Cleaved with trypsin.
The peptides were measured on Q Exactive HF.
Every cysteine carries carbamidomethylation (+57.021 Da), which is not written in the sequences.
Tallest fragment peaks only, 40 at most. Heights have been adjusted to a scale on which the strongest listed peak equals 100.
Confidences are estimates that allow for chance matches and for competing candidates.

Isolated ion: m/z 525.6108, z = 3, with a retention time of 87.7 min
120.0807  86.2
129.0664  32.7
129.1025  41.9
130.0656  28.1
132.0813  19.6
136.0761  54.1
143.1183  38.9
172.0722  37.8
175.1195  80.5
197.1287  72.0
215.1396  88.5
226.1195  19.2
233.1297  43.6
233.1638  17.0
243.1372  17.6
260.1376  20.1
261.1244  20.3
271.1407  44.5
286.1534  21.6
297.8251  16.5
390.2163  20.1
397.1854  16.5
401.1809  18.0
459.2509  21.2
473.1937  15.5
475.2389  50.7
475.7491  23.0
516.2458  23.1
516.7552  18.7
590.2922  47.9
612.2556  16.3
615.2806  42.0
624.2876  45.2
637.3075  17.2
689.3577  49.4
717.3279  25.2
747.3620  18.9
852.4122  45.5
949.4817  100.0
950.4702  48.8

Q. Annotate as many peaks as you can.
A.
ion	m/z
y1 +R	175.1195
y3 +FH	459.2509
y4 +M	590.2922
y5 +V	689.3577
y6 +Y	852.4122
y7 +P	949.4817
y7++	475.2389
b2 +EI	243.1372
a2	215.1396
int NG	172.0722
int PY-CO	233.1297
int PY	261.1244
int NGV	271.1407
immonium F	120.0807
immonium Y	136.0761

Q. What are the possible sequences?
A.
#1 EINGVLPYVMFHR - near certain

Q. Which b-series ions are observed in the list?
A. b2.

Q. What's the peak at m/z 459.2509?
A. What appears at m/z 459.2509 is y3, namely the last 3 residues (FHR), charge 1+.

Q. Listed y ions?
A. y1, y3, y4, y5, y6 and y7.